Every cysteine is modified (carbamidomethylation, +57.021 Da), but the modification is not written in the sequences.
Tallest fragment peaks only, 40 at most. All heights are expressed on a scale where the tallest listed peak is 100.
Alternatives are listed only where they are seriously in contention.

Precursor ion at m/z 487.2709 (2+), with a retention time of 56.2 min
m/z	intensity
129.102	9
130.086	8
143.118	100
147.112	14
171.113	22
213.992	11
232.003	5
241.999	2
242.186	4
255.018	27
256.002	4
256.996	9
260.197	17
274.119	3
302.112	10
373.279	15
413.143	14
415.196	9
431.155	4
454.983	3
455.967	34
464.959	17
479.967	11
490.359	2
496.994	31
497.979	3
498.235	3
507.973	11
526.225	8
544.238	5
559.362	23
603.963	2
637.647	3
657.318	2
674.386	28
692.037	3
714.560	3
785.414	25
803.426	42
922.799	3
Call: GLEN(deam)WLLK
Match confidence: firm
Modifications: deamidation on N4
Elemental formula: C46H72N10O13
Mass error: -0.8 ppm
Source protein: Nuclear receptor coactivator 4 (NCOA4, Q13772)
Organism: Homo sapiens
Measured neutral mass: 972.527 Da
Residues whose order the peaks leave open: G1-L2
Interpreted peaks: 129.102 = y1-H2O, 130.086 = y1-NH3, 143.118 = a2, 147.112 = y1, 171.113 = b2, 242.186 = y2-H2O, 260.197 = y2, 274.119 = internal N(deam)W-CO, 302.112 = internal N(deam)W, 373.279 = y3, 413.143 = internal EN(deam)W-H2O, 415.196 = internal N(deam)WL, 431.155 = internal EN(deam)W, 544.238 = internal LEN(deam)W, 559.362 = y4, 674.386 = y5, 785.414 = y6-H2O, 803.426 = y6

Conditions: The sample originates from Homo sapiens. Digestion of the proteins employed trypsin. Dissociation method: HCD.